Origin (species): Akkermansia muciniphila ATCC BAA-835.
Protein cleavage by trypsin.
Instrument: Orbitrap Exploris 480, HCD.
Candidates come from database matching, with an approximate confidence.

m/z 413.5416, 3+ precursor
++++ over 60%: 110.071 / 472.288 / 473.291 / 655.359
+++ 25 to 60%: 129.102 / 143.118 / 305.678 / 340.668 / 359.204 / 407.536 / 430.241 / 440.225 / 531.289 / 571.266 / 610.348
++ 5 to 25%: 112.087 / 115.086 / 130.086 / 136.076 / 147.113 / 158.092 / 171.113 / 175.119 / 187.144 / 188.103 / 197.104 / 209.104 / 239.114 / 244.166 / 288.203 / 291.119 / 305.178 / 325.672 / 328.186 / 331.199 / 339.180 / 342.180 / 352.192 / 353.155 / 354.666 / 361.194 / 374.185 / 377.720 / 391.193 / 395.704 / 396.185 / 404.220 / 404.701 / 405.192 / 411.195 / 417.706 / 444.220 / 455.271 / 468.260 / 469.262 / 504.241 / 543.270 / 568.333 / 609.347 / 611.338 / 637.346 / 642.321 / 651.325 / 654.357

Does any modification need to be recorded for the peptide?
No, nothing to report.

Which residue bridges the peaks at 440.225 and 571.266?
Here the gap is 131.041, a match for methionine (M) with its residue mass of 131.040.

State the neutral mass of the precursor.
Result 1237.603 Da; calc: (m/z − 1.00728) × 3.

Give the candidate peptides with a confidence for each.
GRPEMHTAPSR (99%)

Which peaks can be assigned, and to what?
175.12 (y1), 359.20 (y3), 430.24 (y4), 531.29 (y5), 440.23 (b4), 571.27 (b5), 354.67 (b6^2), 405.19 (b7^2), 158.09 (y1-NH3), 342.18 (y3-NH3), 651.33 (y6-NH3), 325.67 (y6-H2O^2), 391.19 (y7-H2O^2), 504.24 (y9-H2O^2), 197.10 (b2-NH3), 396.19 (b7-H2O^2), 543.27 (a5), 407.54 (prec-H2O^3), 110.07 (immonium H), 112.09 (immonium R-NH3)

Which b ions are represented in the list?
b4, b5, b6 and b7.